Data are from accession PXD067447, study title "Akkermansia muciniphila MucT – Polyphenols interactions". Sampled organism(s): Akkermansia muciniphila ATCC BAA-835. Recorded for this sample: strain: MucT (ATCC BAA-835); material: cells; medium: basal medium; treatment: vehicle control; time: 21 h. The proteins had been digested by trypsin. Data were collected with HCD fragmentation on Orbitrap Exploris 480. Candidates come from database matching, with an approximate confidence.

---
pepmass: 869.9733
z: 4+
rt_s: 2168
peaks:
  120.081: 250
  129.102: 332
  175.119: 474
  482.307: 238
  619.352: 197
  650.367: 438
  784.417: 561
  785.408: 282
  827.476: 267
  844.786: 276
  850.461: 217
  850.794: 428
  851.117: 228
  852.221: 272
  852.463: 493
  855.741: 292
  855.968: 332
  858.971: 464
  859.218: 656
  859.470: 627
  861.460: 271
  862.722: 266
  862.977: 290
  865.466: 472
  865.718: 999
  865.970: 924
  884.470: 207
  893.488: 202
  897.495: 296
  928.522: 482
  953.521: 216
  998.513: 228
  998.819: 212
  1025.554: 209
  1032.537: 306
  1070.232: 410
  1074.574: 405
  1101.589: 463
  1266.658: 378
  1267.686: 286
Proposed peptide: LRITGSQATPC[Propionamide]ISEFSLFRQPAGAVRPSIFR
Confidence: very low, 30%
Competing matches: other, moderate, 70%
Neutral mass: 3475.864 Da
Marked peaks: 175.12 (y1); 619.35 (y5); 650.37 (y17^3+); 850.46 (y22^3+); 998.51 (y27^3+); 827.48 (b8); 928.52 (b9); 1025.55 (b10); 1266.66 (b23^2+); 844.79 (b23^3+); 953.52 (b26^3+); 1101.59 (b30^3+); 1074.57 (y19-NH3^2+); 865.47 (precursor-H2O^4+); 865.72 (precursor-NH3^4+); 120.08 (imm(F)); 850.79 (y22^3+ isotope); 865.97 (precursor-NH3^4+ isotope)